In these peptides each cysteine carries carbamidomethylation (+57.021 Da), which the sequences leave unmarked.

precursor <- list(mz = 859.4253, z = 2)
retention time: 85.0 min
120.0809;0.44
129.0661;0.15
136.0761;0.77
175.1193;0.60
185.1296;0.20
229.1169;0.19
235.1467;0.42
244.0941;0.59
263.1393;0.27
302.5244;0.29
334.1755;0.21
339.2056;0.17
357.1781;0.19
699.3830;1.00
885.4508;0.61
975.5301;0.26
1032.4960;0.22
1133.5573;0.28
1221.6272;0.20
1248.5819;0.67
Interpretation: GADLLDTFGEPGGAELR (99%)
Elemental formula: C74H116N20O27; Calculated mass: 1716.8319 Da; Mass error: +2.4 ppm; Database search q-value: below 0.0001; Measured neutral mass: 1716.836 Da
Marked peaks: 175.1193 (y1) | 699.3830 (y7) | 885.4508 (y9) | 1032.4960 (y10) | 1133.5573 (y11) | 1248.5819 (y12) | 129.0661 (b2) | 244.0941 (b3) | 357.1781 (b4) | 229.1169 (DL internal) | 120.0809 (immonium F)

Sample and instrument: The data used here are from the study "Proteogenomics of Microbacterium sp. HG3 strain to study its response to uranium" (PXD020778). The sample material stems from Microbacterium sp. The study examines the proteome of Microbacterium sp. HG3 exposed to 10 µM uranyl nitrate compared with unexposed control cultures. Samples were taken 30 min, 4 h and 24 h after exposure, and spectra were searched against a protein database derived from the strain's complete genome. The sample: strain: HG3. Proteolysis: trypsin. Spectra were acquired on Q Exactive HF.